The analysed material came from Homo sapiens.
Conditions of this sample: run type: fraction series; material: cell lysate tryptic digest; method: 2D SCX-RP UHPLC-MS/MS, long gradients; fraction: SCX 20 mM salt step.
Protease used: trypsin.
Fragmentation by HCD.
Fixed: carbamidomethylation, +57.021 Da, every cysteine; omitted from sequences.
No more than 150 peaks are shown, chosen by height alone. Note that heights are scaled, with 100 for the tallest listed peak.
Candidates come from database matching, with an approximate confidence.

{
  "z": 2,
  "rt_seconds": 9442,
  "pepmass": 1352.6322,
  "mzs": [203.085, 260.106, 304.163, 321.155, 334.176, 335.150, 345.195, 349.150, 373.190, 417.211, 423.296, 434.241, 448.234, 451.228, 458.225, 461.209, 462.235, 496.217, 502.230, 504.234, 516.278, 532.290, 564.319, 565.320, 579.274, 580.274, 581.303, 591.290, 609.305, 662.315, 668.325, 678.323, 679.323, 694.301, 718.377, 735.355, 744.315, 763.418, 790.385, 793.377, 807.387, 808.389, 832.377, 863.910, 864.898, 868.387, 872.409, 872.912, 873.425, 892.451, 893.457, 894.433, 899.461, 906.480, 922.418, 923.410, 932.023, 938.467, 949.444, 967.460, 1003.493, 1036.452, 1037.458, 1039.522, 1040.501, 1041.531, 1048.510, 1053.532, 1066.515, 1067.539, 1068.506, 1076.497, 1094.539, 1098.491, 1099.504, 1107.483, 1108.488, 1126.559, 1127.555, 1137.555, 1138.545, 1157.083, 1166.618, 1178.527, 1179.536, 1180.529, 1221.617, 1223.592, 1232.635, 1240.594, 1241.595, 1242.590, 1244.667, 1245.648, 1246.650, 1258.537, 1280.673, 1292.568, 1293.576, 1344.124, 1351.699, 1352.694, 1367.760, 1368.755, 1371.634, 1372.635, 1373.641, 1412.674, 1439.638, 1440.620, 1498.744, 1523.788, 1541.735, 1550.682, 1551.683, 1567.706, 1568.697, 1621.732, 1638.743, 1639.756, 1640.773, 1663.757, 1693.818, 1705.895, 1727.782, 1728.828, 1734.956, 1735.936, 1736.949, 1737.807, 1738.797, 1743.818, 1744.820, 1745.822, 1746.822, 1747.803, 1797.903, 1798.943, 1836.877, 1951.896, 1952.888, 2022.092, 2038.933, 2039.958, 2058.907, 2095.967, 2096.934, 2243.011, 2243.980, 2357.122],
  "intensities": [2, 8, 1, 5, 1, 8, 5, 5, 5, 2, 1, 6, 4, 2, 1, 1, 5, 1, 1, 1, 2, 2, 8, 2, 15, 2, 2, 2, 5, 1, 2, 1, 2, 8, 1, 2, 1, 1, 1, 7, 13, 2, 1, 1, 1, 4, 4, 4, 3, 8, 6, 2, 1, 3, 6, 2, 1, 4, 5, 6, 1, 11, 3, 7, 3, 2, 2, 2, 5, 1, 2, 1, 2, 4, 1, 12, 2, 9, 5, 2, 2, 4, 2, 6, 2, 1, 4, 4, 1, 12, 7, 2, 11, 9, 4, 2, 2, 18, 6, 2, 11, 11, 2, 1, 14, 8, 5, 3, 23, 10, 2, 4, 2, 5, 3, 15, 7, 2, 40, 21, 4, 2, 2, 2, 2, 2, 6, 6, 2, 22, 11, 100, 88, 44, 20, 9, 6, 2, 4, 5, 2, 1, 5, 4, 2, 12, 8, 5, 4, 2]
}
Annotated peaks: y14 = 1638.743; y12 = 1439.638; y15 = 1737.807; y14 M+1 = 1639.756; y11 = 1292.568; y4 = 579.274; y13 = 1567.706; y6 = 807.387; y9 = 1107.483; y19 = 2095.967; y8 = 1036.452; y15 M+1 = 1738.797; y5 = 694.301; y2 = 335.150; y13 M+1 = 1568.697; b10 = 967.460; a5 = 434.241; y10 = 1178.527; y7 = 922.418; y11 M+1 = 1293.576; y13-NH3 = 1550.682; y20 = 2243.011; b10-H2O = 949.444; b11 = 1066.515; b6 = 609.305; a4 = 321.155; b4 = 349.150; y17 = 1951.896; y18 = 2038.933; b5 = 462.235; y14 M+2 = 1640.773; y3 = 448.234; y16 = 1836.877; b9 = 868.387; y8 M+1 = 1037.458; y13-NH3 M+1 = 1551.683; b14 = 1412.674; b11-H2O = 1048.510; y9 M+1 = 1108.488; y17 M+1 = 1952.888; y10 M+1 = 1179.536; y14-NH3 = 1621.732; b6-H2O = 591.290; y6 M+1 = 808.389; b12 = 1137.555; p-NH3^2+ = 1344.124; y4 M+1 = 580.274; b8-H2O = 735.355; int. GYL = 334.176; y10 M+2 = 1180.529
Suggested sequence: GAGYLFGSDVVAQFNAANDIDMICR, 99%
Modifications: only the fixed ones
Chemical formula: C117H178N32O38S2
Matched intensity: 38%
Backbone bonds with an ion: 20 of 24
Neutral mass: 2703.250 Da